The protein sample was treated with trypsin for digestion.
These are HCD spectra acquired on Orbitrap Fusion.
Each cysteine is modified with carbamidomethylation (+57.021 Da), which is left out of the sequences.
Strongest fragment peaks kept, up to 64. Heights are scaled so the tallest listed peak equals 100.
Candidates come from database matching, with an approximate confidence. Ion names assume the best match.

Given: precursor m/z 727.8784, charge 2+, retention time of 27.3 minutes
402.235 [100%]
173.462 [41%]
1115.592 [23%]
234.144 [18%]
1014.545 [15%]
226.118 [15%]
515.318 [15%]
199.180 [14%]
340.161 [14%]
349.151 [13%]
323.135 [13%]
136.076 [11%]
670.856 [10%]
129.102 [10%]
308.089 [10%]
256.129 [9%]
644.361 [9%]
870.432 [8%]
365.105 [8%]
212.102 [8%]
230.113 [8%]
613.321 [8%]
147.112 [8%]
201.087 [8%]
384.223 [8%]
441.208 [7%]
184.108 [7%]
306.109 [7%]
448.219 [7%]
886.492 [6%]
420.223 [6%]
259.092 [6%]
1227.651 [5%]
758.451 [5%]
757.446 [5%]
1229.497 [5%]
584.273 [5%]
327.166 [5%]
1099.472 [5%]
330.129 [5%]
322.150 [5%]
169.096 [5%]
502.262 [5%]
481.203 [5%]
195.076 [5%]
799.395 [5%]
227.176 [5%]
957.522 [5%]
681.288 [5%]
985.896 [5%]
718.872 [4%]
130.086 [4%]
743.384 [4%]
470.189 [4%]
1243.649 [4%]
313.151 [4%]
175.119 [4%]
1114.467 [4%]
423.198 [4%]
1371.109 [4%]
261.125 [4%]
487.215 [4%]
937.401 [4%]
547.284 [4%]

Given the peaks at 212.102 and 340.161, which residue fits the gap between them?
Delta = 128.059; match: glutamine (Q) (residue mass 128.059).

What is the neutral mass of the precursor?
1453.742 Da; that is (m/z − 1.00728) times 2.

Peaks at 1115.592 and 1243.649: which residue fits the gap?
The two peaks differ by 128.057; this matches glutamine (Q), residue mass 128.059.

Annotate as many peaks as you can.
- 147.11: y1
- 234.14: y2
- 402.24: y4
- 515.32: y5
- 644.36: y6
- 757.45: y7
- 886.49: y8
- 957.52: y9
- 1014.55: y10
- 1115.59: y11
- 1243.65: y12
- 670.86: y13^2
- 212.10: b2
- 340.16: b3
- 441.21: b4
- 129.10: y1-H2O
- 130.09: y1-NH3
- 384.22: y4-H2O
- 613.32: y12-H2O^2
- 195.08: b2-NH3
- 322.15: b3-H2O
- 323.14: b3-NH3
- 423.20: b4-H2O
- 481.20: b5-NH3
- 681.29: b7-NH3
- 184.11: a2
- 718.87: p-H2O^2
- 169.10: int(PA)
- 201.09: int(AE)
- 226.12: int(PQ)
- 230.11: int(QT)
- 256.13: int(PAS)
- 327.17: int(PQT)

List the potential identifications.
NPQTGAEIEIPASK
Estimated confidence: very strong, 99%
Alternative assignments: n/a